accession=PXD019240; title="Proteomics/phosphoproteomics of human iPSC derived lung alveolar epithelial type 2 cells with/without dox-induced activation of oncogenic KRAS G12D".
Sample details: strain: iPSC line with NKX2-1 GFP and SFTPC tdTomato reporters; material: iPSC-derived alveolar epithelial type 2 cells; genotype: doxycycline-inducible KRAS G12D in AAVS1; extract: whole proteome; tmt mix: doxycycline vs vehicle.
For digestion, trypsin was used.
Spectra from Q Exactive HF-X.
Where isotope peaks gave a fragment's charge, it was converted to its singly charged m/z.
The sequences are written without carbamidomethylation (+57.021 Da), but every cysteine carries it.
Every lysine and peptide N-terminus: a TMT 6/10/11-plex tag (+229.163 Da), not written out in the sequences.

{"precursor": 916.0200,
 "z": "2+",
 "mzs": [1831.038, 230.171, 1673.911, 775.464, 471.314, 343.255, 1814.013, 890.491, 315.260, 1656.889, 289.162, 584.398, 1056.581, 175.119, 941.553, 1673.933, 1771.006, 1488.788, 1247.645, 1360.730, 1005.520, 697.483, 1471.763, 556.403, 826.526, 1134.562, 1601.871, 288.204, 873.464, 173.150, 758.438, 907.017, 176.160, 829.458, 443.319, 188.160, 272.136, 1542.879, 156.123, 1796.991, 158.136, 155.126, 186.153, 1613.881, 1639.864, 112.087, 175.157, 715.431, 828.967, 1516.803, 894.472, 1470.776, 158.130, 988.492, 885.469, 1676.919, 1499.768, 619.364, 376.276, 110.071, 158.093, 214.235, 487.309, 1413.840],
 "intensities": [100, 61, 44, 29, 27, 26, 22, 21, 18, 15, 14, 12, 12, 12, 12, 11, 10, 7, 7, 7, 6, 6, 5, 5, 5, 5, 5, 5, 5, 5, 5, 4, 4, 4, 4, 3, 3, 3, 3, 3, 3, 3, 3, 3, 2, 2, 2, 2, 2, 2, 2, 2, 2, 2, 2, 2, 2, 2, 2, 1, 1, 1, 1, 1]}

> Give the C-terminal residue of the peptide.
R, arginine.

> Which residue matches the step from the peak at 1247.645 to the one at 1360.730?
The step is 113.085; leucine or isoleucine (L/I) has residue mass 113.084 and matches it.

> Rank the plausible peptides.
1. LQLLEDDKENR - 0.99

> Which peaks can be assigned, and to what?
175.119 = y(1); 289.162 = y(2); 775.464 = y(4); 890.491 = y(5); 1005.520 = y(6); 1134.562 = y(7); 1247.645 = y(8); 1360.730 = y(9); 1488.788 = y(10); 343.255 = b(1); 471.314 = b(2); 584.398 = b(3); 697.483 = b(4); 826.526 = b(5); 941.553 = b(6); 1056.581 = b(7); 1413.840 = b(8); 1542.879 = b(9); 828.967 = b(10)(2+); 158.093 = y(1)-17; 272.136 = y(2)-17; 758.438 = y(4)-17; 873.464 = y(5)-17; 988.492 = y(6)-17; 1470.776 = y(10)-18; 1471.763 = y(10)-17; 315.260 = a(1); 443.319 = a(2); 556.403 = a(3); 907.017 = precursor-18(2+); 1831.038 = precursor; 487.309 = int. KE; 112.087 = imm R-17; 230.171 = tag ion

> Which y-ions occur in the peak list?
y1, y2, y4, y5, y6, y7, y8, y9 and y10.